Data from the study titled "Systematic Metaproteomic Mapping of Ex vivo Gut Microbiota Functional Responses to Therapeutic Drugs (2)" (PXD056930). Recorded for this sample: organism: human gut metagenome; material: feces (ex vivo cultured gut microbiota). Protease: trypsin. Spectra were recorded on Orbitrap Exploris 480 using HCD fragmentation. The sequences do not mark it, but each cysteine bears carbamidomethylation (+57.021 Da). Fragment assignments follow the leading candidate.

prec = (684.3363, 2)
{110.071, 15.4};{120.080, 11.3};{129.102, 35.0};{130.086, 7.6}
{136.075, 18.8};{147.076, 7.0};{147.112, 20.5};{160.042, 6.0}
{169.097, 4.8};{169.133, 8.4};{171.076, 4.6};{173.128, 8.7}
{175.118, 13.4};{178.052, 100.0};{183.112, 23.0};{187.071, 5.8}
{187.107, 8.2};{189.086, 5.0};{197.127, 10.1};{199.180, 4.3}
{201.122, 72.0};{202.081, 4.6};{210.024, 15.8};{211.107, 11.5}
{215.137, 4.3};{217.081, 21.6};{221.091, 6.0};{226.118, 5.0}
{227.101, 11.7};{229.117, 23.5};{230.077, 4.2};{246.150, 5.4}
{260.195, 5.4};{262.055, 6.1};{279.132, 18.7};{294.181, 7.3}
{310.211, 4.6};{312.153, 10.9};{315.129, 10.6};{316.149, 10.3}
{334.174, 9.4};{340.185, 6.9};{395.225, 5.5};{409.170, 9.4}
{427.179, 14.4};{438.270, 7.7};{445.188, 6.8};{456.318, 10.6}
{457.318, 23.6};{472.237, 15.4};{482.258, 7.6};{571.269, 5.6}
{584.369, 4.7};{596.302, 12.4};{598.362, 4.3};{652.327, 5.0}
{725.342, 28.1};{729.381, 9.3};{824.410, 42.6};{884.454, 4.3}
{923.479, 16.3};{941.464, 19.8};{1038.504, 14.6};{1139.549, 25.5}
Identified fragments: 147.112 is y1 +K, 294.181 is y2 +F, 395.225 is y3 +T, 482.258 is y4 +S, 596.302 is y5 +N, 725.342 is y6 +E, 824.410 is y7 +V, 923.479 is y8 +V, 1038.504 is y9 +D, 1139.549 is y10 +T, 229.117 is b2 +EV, 445.188 is b4 +TD, 129.102 is y1-H2O, 130.086 is y1-NH3, 211.107 is b2-H2O, 312.153 is b3-H2O, 427.179 is b4-H2O, 201.122 is a2, 316.149 is int VTD, 120.080 is Imm-F
Top hit: EVTDVVENSTFK
Conf.: 99%
Runners-up: none close
Mods: none
Molecular formula: C59H94N14O23
Monoisotopic mass: 1366.6616 Da
Mass error: -2.6 ppm
Cleavages seen: 10 of 11
Cleavage: one end was not made by the enzyme
Order taken from the database: E1-V2